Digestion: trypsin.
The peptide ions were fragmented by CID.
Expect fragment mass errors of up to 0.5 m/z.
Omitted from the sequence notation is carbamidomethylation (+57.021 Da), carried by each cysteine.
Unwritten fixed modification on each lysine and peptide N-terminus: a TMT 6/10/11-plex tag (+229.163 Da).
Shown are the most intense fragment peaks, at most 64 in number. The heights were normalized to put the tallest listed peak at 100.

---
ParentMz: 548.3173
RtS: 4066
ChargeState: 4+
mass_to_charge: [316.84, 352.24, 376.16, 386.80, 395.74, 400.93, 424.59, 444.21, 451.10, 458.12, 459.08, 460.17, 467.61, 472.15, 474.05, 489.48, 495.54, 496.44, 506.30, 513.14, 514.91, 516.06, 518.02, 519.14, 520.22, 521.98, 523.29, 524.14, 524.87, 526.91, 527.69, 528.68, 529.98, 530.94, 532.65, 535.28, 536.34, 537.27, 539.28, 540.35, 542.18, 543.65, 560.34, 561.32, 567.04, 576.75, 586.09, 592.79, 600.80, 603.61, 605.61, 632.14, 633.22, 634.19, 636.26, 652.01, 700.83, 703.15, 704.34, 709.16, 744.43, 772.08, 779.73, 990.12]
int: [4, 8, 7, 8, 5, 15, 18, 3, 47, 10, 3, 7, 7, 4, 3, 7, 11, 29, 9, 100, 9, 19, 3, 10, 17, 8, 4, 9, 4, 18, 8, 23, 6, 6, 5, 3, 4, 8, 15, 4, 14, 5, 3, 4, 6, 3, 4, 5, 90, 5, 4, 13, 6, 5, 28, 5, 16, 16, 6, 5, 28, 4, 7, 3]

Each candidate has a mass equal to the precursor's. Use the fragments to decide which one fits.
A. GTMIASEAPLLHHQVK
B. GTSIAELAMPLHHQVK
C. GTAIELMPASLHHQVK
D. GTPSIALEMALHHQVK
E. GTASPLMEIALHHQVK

Option A: GTMIASEAPLLHHQVK.

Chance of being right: 99%
Interpreted peaks: {"376.16": "y1", "400.93": "y8^3", "636.26": "y9^2", "424.59": "y9^3", "700.83": "y10^2", "744.43": "y11^2", "520.22": "y12^3", "519.14": "b3", "632.14": "b4", "703.15": "b5", "352.24": "b5^2", "458.12": "y2-NH3", "495.54": "b8^2 or y6^2", "600.80": "y8^2 or b10^2", "459.08": "y2-NH3 M+1", "633.22": "b4 M+1", "704.34": "b5 M+1"}